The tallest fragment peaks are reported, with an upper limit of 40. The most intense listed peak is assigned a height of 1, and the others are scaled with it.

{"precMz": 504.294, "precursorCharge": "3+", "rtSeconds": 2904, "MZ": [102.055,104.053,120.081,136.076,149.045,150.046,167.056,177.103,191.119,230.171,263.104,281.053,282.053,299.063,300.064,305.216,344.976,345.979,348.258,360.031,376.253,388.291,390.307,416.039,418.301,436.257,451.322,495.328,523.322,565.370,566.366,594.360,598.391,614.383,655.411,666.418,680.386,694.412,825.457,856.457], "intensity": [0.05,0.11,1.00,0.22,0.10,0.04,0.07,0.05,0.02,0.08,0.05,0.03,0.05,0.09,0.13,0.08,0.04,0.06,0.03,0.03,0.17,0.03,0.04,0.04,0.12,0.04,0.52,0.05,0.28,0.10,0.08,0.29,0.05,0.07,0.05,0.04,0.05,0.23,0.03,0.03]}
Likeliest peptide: (tmtpro)-AFAFDGFK(tmtpro) (very strong, 99%)
Calculated mass: 1509.8477 Da | Bonds covered: 6 of 7 | Species: Mus musculus | Observed mass: 1509.860 Da
Matched peaks: immonium F (120.081), int. FD (263.104), cleaved tag (305.216), a1 (348.258), b1 (376.253), y1 (451.322), a2 (495.328), b2 (523.322), a3 (566.366), b3 (594.360), y2 (598.391), y3 (655.411), b5 (856.457)

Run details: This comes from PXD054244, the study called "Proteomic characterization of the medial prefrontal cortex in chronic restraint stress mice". Sample organism: Mus musculus. Sample conditions: material: medial prefrontal cortex. Digested with trypsin. Measured on Orbitrap Fusion Lumos.